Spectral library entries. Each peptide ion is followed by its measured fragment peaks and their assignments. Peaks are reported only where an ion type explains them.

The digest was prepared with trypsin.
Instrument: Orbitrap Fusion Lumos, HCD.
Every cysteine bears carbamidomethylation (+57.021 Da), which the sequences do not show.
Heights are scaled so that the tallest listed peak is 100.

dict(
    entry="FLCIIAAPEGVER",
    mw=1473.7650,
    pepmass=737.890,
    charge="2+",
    masses=np.array([120.081, 133.043, 175.119, 233.166, 256.166, 261.160, 387.207, 421.192, 460.253, 534.277, 686.349, 757.386, 828.422, 941.508, 1054.592, 1214.623]),
    heights=np.array([99, 44, 44, 43, 14, 27, 19, 67, 16, 13, 69, 56, 100, 81, 29, 13]),
    annotation=["immonium F", "immonium C(cam)", "y1", "a2", "internal IAA", "b2", "internal LCI", "b3", "y4", "b4", "y6", "y7", "y8", "y9", "y10", "y11"]
)
Estimated confidence: almost certain

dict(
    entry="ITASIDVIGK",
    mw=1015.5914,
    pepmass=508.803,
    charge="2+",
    masses=np.array([84.081, 86.097, 129.103, 130.087, 147.113, 187.108, 187.145, 197.129, 204.135, 215.140, 268.167, 317.220, 731.433, 802.470, 903.517]),
    heights=np.array([11, 100, 20, 6, 11, 5, 25, 11, 6, 17, 5, 6, 10, 22, 7]),
    annotation=["immonium K-NH3", "immonium L/I", "y1-H2O", "y1-NH3", "y1", "y2-NH3", "a2", "b2-H2O", "y2", "b2", "b3-H2O", "y3", "y7", "y8", "y9"]
)
Estimated confidence: almost certain

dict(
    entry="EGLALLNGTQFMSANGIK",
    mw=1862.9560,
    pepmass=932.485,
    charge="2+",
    masses=np.array([120.081, 129.102, 130.087, 147.113, 187.072, 242.151, 282.146, 300.156, 353.183, 359.173, 371.194, 377.183, 456.284, 484.278, 589.332, 867.439, 1153.569, 1267.617, 1268.612, 1380.698, 1381.693]),
    heights=np.array([91, 100, 32, 58, 28, 44, 22, 46, 49, 98, 44, 38, 29, 28, 22, 29, 36, 35, 49, 26, 29]),
    annotation=["immonium F", "y1-H2O", "y1-NH3", "y1", "b2", "internal GLA", "b3-H2O", "b3", "b4-H2O", "internal TQF-H2O", "b4", "internal TQF", "a5", "b5", "y6", "y8", "y11", "y12", "y12 13C", "y13", "y13 13C"]
)
Estimated confidence: almost certain

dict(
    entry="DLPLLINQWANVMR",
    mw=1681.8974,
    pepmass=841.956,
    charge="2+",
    masses=np.array([159.092, 175.119, 183.150, 199.181, 201.124, 211.145, 227.176, 229.119, 306.160, 324.229, 326.172, 405.229, 411.261, 421.246, 437.314, 439.257, 519.272, 524.346, 534.330, 551.357, 552.341, 590.309, 665.424, 719.392, 727.902, 728.404, 776.389, 887.419, 904.447, 1001.464, 1018.490, 1114.548, 1131.574, 1244.658, 1357.740, 1454.799]),
    heights=np.array([5, 20, 60, 8, 38, 73, 5, 15, 18, 62, 49, 6, 9, 6, 13, 46, 18, 8, 6, 6, 27, 28, 5, 7, 23, 24, 44, 6, 30, 10, 100, 7, 80, 39, 8, 8]),
    annotation=["immonium W", "y1", "internal LP-CO", "internal LL-CO", "a2", "internal LP", "internal LL", "b2", "y2", "internal LPL", "b3", "y3", "a4", "b4-H2O", "internal LPLL", "b4", "y4", "a5", "b5-H2O", "internal PLLIN", "b5", "y5", "b6", "y12-NH3^2", "y12^2", "y12^2 13C", "y6", "y7-NH3", "y7", "y8-NH3", "y8", "y9-NH3", "y9", "y10", "y11", "y12"]
)
Estimated confidence: almost certain

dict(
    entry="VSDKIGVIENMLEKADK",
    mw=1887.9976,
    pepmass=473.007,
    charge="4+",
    masses=np.array([104.053, 129.103, 130.087, 147.113, 159.113, 187.108, 215.140, 243.135, 244.130, 262.141, 270.182, 313.152, 331.162, 333.178, 444.247, 461.274, 474.746, 529.966, 530.262, 539.268, 568.308, 572.303, 572.343, 590.316, 595.810, 597.319, 600.337, 645.341, 673.854, 699.405, 703.400, 730.397, 794.444, 834.442, 931.452, 948.483, 1060.504, 1077.526]),
    heights=np.array([14, 100, 18, 27, 20, 12, 14, 14, 12, 10, 11, 11, 14, 17, 26, 21, 14, 10, 16, 20, 8, 9, 9, 43, 26, 54, 49, 11, 46, 14, 54, 28, 9, 25, 10, 33, 9, 20]),
    annotation=["immonium M", "y1-H2O", "y1-NH3", "y1", "a2", "b2", "internal IE-CO", "internal IE", "y2-H2O", "y2", "internal IGV", "internal SDK-H2O", "internal SDK", "y3", "y4-NH3", "y4", "y8^2", "y14^3", "y9-H2O^2", "y9^2", "y15^3", "y5-H2O", "a6", "y5", "y10^2", "y16^3", "b6", "y11^2", "y12^2", "b7", "y6", "y13^2", "y14^2", "y7", "y8-NH3", "y8", "y9-NH3", "y9"]
)
Estimated confidence: almost certain